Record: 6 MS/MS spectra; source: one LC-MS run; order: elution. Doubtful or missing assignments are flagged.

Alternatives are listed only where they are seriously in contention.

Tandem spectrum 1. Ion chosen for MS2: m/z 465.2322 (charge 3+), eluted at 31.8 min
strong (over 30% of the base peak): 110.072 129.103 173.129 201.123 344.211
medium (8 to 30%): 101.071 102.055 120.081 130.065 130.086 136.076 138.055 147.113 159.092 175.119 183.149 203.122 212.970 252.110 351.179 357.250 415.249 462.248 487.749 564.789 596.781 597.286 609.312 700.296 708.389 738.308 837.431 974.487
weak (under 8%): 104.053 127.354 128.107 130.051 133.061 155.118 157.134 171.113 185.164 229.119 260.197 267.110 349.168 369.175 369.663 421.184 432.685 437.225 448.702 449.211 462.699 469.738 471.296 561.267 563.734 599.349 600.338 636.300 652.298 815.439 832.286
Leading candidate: TVAM[Oxidation]HEVFLC[Propionamide]R picked at isotope +1
Conf.: secure, 99%
Bonds covered: 9 of 10
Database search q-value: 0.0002
Fragment matches: {"Imm-E": 102.055, "Imm-M": 104.053, "Imm-H": 110.072, "Imm-F": 120.081, "a2": 173.129, "y1": 175.119, "b2": 201.123, "y2": 349.168, "y3": 462.248, "y7 2+": 487.749, "y8 2+": 561.267, "y9-CH4SO 2+": 564.789, "y9 2+": 596.781, "y9 2+ M+1": 597.286, "y4": 609.312, "y5": 708.389, "y6": 837.431, "y7": 974.487}

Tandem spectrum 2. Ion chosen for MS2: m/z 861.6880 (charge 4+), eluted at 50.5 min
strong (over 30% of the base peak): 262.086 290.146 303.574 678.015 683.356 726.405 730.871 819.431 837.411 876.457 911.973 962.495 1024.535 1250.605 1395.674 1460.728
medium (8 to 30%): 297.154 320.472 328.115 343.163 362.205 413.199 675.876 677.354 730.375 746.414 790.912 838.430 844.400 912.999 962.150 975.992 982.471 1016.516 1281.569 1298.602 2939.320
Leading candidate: TASTPTPPQTGGGLEPQANGETPQVAVVVRPDDR picked at isotope +1
Conf.: probable, 90%
Bonds covered: 11 of 33
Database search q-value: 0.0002
Fragment matches: {"y2": 290.146, "internal PQA": 297.154, "internal PDD": 328.115, "b4-H2O": 343.163, "y12 2+": 675.876, "y19 3+": 683.356, "y13 2+": 726.405, "y14 2+": 790.912, "y15 2+": 819.431, "y16 2+": 876.457, "y17 2+": 911.973, "y28 3+": 962.150, "y18 2+": 975.992, "b10": 982.471, "y19 2+": 1024.535, "b15": 1395.674}

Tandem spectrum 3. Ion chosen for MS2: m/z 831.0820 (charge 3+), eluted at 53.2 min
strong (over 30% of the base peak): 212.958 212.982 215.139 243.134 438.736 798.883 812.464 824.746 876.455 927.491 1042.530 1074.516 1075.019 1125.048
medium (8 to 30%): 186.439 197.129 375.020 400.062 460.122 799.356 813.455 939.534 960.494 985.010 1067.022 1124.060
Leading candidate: ELVDDSINNVRKDDPM[Oxidation]LLSSGR picked at isotope +2
Conf.: uncertain, 60%
Fragment matches: {"a2": 215.139, "b2": 243.134, "y8 2+": 438.736, "b14-NH3 2+": 798.883, "y8-CH4SO": 812.464, "prec-NH3 3+": 824.746, "y8": 876.455, "y9-CH4SO": 927.491, "b18 2+": 1042.530, "y19 2+": 1074.516, "y19 2+ M+1": 1075.019, "y20 2+": 1124.060}

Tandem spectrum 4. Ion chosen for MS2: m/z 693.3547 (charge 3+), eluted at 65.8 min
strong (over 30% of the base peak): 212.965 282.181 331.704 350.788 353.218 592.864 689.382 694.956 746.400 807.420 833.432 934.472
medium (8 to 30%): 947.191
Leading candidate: LSVLAVDPSSC[Propionamide]TSGGSLLGDK picked at isotope +1
Conf.: uncertain, 60%
Fragment matches: {"b3-H2O": 282.181, "y7": 689.382, "y8": 746.400, "y9": 833.432, "y10": 934.472}

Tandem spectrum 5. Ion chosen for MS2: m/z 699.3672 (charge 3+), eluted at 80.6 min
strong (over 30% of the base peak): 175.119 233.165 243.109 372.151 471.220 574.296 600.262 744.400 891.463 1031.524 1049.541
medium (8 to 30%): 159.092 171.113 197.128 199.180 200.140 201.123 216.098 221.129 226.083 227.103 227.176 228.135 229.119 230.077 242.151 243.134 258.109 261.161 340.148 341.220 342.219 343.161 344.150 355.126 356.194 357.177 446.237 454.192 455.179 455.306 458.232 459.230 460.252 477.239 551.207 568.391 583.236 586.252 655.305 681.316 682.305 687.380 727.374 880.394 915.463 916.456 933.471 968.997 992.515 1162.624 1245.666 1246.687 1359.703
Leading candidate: LFSEIQNTLGTFGLNGLDR picked at isotope +1
Conf.: secure, 99%
Bonds covered: 11 of 18
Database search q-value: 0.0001
Fragment matches: {"internal LG": 171.113, "y1": 175.119, "internal LN-CO": 200.140, "internal LD-CO": 201.123, "internal NT": 216.098, "internal LN": 228.135, "internal LD": 229.119, "a2": 233.165, "internal IQ": 242.151, "internal QN": 243.109, "internal EI": 243.134, "b2": 261.161, "internal IQN": 356.194, "y8 2+": 446.237, "b4-H2O": 459.230, "y4": 460.252, "b4": 477.239, "y5": 574.296, "y6": 687.380, "y7-NH3": 727.374, "y7": 744.400, "y8": 891.463, "b8-H2O": 915.463, "b8": 933.471, "y9": 992.515, "y10-H2O": 1031.524, "y10": 1049.541, "y11": 1162.624, "y12-H2O": 1245.666, "y13-H2O": 1359.703}

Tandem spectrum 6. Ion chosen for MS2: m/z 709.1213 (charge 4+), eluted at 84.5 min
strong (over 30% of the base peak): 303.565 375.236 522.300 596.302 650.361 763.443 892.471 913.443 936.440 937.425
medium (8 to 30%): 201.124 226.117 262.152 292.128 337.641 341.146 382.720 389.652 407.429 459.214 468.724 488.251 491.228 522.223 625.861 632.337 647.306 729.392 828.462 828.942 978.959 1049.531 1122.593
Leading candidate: VPVGDQPQDIEYQIKDMILQFISR picked at isotope +1
Conf.: secure, 98%
Bonds covered: 12 of 23
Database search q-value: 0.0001
Fragment matches: {"internal IS": 201.124, "internal QP": 226.117, "y2": 262.152, "internal YQ": 292.128, "internal DQP": 341.146, "y3": 375.236, "internal IKDM": 488.251, "y4": 522.300, "b6": 596.302, "y10 2+": 625.861, "y5": 650.361, "y6": 763.443, "y14 2+": 892.471, "b16 2+": 913.443, "b9": 936.440, "b17 2+": 978.959, "b10": 1049.531, "y9": 1122.593}

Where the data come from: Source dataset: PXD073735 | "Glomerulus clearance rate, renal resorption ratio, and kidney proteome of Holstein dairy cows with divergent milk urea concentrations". The specimen is from Bos taurus. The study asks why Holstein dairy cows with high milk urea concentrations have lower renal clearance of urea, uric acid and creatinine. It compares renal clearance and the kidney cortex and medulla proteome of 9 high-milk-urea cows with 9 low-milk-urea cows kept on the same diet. Recorded for this sample: strain: German Holstein; material: kidney cortex and medulla; medium: total mixed ration, 15% crude protein. Digestion was done with trypsin. The experiment used Q Exactive HF as its mass spectrometer.